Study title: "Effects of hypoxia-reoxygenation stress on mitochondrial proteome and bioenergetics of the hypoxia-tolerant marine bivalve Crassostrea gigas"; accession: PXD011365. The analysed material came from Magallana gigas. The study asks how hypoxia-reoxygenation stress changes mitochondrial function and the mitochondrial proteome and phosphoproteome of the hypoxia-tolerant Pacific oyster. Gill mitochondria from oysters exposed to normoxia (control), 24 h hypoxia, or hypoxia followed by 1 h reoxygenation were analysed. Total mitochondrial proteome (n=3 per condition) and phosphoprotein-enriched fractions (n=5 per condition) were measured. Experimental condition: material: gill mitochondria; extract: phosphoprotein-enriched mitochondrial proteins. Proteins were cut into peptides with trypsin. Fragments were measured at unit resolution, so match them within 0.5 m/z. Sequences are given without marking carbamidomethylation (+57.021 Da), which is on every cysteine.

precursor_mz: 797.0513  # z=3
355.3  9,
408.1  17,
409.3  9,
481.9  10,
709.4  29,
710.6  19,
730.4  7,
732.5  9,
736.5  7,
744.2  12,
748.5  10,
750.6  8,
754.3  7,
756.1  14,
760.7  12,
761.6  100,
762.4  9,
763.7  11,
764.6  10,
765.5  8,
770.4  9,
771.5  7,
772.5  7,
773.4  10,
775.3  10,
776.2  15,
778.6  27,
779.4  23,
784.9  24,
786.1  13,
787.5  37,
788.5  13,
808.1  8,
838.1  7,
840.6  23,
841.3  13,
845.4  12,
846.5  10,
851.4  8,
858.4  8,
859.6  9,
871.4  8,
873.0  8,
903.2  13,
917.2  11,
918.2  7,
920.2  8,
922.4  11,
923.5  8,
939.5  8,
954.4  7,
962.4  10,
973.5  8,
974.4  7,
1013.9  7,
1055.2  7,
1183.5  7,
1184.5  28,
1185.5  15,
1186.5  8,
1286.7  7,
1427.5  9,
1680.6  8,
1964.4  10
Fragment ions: y6 709.4, y6(2+) 355.3, y9 962.4, y9(2+) 481.9, y14(2+) 744.2, y15(2+) 808.1, y16(2+) 873.0, b7 775.3, b8 903.2, b13 1427.5, b16 1680.6, b16(2+) 840.6
Suggested sequence: GTDDPCEQPAQLDPGVPPQVIR 0.90
Calculated monoisotopic mass: 2388.1380 Da
Backbone bonds with an ion: 5 of 21
Species: Magallana gigas